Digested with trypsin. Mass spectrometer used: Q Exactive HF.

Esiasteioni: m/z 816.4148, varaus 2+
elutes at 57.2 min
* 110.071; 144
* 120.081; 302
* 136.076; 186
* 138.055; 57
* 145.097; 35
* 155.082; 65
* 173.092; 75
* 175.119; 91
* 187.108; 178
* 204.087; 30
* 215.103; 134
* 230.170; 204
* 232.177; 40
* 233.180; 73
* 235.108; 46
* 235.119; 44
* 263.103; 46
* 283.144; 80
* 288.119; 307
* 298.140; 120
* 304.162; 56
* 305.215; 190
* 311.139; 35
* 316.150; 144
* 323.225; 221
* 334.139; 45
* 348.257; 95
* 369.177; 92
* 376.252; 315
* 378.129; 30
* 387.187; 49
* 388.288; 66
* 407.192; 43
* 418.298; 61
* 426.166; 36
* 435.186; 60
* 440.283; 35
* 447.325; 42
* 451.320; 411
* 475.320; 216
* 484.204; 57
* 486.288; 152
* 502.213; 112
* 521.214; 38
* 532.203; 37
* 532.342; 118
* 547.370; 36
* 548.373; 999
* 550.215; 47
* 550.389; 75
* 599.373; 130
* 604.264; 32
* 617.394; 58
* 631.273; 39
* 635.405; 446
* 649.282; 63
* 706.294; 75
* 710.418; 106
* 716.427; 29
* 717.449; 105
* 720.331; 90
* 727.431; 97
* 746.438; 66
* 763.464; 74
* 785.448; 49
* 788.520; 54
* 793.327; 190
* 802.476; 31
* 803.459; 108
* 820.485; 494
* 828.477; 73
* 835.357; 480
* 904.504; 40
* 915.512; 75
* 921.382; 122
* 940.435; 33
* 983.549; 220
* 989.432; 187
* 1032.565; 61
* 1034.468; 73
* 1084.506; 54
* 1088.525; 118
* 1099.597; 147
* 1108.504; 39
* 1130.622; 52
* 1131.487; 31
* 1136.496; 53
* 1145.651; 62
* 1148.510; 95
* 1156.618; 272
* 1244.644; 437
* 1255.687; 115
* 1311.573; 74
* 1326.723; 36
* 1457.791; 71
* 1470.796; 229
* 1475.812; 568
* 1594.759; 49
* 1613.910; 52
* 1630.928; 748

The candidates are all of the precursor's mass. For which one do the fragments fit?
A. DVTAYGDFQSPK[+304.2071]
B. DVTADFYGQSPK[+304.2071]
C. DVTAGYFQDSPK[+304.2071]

Candidate B.

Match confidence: 0.99
Peak annotations: 120.08 = imm F; 136.08 = imm Y; 187.11 = a2; 215.10 = b2; 288.12 = internal-TAD; 298.14 = b3-H2O; 305.22 = intact tag; 316.15 = b3; 334.14 = internal-ADF; 369.18 = b4-H2O; 387.19 = b4; 426.17 = internal-DFY; 435.19 = internal-TADF; 451.32 = y1; 484.20 = b5-H2O; 502.21 = b5; 548.37 = y2; 617.39 = y3-H2O; 631.27 = b6-H2O; 635.41 = y3; 649.28 = b6; 746.44 = y4-NH3; 763.46 = y4; 802.48 = y5-H2O; 803.46 = y5-NH3; 820.49 = y5; 983.55 = y6; 1130.62 = y7